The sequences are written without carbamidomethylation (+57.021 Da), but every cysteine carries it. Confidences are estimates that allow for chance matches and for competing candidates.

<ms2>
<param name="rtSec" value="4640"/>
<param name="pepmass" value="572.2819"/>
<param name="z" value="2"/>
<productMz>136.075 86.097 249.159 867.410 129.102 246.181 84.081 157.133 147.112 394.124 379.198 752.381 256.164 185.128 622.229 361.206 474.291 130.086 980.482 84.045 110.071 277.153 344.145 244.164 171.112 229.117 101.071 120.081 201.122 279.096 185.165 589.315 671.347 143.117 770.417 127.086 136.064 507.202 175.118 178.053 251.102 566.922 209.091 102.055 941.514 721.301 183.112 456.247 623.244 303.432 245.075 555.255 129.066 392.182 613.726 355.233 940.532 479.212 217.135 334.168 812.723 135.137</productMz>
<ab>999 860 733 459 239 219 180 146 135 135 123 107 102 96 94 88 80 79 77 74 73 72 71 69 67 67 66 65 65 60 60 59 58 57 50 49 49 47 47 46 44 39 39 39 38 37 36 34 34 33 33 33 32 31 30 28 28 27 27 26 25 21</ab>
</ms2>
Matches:
1. YIDYDLDVK (99%)
Mods: none | Chemical formula: C53H78N10O18 | Explained intensity: 71%
Identified fragments: 84.081 (immonium K-NH3) | 86.097 (immonium L/I) | 129.102 (y(1)-H2O) | 130.086 (y(1)-NH3) | 136.075 (immonium Y) | 147.112 (y(1)) | 201.122 (int(ID-CO)) | 229.117 (int(ID)) | 246.181 (y(2)) | 249.159 (a(2)) | 251.102 (int(DY-CO)) | 277.153 (b(2)) | 279.096 (int(DY)) | 344.145 (int(DLD)) | 361.206 (y(3)) | 392.182 (b(3)) | 394.124 (int(DYD)) | 474.291 (y(4)) | 555.255 (b(4)) | 589.315 (y(5)) | 752.381 (y(6)) | 867.410 (y(7)) | 980.482 (y(8))

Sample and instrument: Biological source: Bacillus atrophaeus ATCC 9372. Recorded for this sample: strain: ATCC 9372; material: spores; extract: SDS-PAGE single band, trypsin digest. Proteins were proteolysed with trypsin. Acquisition was done on Q Exactive HF.